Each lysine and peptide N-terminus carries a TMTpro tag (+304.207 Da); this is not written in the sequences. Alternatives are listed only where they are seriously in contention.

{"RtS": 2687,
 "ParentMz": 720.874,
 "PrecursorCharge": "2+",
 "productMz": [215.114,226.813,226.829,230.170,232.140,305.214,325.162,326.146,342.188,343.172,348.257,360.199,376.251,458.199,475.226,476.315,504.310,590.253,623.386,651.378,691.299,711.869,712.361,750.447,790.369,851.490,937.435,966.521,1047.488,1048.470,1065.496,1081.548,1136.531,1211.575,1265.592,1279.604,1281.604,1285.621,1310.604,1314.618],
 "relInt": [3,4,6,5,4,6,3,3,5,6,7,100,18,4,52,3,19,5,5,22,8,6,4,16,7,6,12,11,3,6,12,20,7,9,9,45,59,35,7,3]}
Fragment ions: 215.114 [y2-NH3], 232.140 [y2], 305.214 [cleaved tag], 342.188 [y3-H2O], 343.172 [y3-NH3], 348.257 [a1], 360.199 [y3], 376.251 [b1], 458.199 [y4-NH3], 475.226 [y4], 476.315 [a2], 504.310 [b2], 590.253 [y5], 623.386 [a3], 651.378 [b3], 691.299 [y6], 711.869 [prec-H2O 2+], 712.361 [prec-NH3 2+], 750.447 [b4], 790.369 [y7], 851.490 [b5], 937.435 [y8], 966.521 [b6], 1047.488 [y9-H2O], 1048.470 [y9-NH3], 1065.496 [y9], 1081.548 [b7]
Best hit: AQFVTDDQGR 99%
Elemental formula: C55[13C]7H98N16[15N]2O21 | Share of listed intensity explained: 66% | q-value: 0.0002 | Protein: Uncharacterized protein (Bd1240, Q6MNK8) | Measured neutral mass: 1439.733 Da | Order not fixed by the main ion series: G9-R10

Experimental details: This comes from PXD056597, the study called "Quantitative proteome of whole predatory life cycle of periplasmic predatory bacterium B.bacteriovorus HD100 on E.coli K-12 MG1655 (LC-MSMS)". The specimen is from Bdellovibrio bacteriovorus HD100. Experimental condition: strain: HD100 and K-12 MG1655; material: cell pellet; genotype: wild type; medium: Ca/HEPES buffer. Peptides were produced with trypsin as the protease. The instrument in this experiment was Orbitrap Fusion Lumos.